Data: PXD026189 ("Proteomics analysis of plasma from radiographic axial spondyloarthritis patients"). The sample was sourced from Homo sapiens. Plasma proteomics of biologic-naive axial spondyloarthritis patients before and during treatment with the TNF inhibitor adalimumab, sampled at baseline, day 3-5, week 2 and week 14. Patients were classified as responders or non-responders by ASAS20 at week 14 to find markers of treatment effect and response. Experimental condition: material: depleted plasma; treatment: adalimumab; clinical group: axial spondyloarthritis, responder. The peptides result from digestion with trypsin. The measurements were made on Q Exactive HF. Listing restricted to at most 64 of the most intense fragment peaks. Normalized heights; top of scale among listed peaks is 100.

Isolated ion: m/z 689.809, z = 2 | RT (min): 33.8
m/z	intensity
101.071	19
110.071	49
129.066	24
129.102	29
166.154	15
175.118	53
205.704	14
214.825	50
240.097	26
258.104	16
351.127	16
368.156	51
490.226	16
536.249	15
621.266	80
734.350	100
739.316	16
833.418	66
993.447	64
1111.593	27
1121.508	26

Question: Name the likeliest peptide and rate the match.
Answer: EQQC(cam)VIMAEN(deam)R (very high)

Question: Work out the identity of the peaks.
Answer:
imm(Q)	101.071
y1	175.118
b2-H2O	240.097
b3-H2O	368.156
y4	490.226
y5	621.266
y6	734.350
y7	833.418
y8	993.447
y9	1121.508

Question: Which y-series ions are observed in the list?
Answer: y1, y4, y5, y6, y7, y8 and y9.

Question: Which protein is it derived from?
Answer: Plasminogen (PLG, P00747), residues 70 to 80 (shared; other genes: 1).

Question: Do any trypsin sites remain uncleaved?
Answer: No, none.

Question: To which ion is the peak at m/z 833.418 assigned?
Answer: m/z 833.418 corresponds to y7, i.e. the last 7 residues (VIMAENR), charge 1+.